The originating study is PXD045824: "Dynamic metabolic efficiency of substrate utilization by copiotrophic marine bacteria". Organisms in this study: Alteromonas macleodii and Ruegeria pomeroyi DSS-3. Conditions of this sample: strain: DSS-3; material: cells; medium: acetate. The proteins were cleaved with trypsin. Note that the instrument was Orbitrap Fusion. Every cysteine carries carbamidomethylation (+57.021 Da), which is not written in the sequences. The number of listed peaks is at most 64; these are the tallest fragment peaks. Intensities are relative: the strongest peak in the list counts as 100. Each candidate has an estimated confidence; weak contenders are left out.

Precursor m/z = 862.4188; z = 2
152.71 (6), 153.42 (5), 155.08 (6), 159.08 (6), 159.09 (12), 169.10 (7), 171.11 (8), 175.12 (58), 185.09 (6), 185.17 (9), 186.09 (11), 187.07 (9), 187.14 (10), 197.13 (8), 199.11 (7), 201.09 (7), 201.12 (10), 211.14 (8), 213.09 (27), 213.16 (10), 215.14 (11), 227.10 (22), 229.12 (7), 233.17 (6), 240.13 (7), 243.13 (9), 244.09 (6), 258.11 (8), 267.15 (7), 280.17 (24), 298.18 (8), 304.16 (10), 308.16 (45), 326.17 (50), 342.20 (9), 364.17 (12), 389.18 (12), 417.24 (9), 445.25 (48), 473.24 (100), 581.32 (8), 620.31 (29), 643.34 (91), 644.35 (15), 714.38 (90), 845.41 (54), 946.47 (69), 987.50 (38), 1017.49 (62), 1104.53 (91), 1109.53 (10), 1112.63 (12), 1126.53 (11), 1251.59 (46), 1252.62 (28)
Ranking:
1) [Gln->pyro-Glu]-QTLFFSATMAPEIER - very strong
Elemental formula: C78H118N18O24S | Intensity explained: 75% | Cleavages seen: 12 of 14 | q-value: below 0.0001 | From protein: DEAD-box ATP-dependent RNA helicase RhpA (rhlE, Q5LTH1) | Protein positions: 180-194 | Protein's organism: Ruegeria pomeroyi | Measured neutral mass: 1722.823 Da | Order not fixed by the main ion series: Q1-T2, P11-E12
Annotated peaks: 175.12 y1, 304.16 y2, 417.24 y3, 643.34 y5, 714.38 y6, 845.41 y7, 946.47 y8, 1017.49 y9, 1104.53 y10, 1251.59 y11, 213.09 b2, 326.17 b3, 473.24 b4, 620.31 b5, 308.16 b3-H2O, 185.09 a2, 298.18 a3, 445.25 a4, 159.08 internal SA, 169.10 internal AP, 187.14 internal TL-CO, 197.13 internal TL-H2O, 199.11 internal PE-CO, 215.14 internal TL, 227.10 internal PE, 243.13 internal EI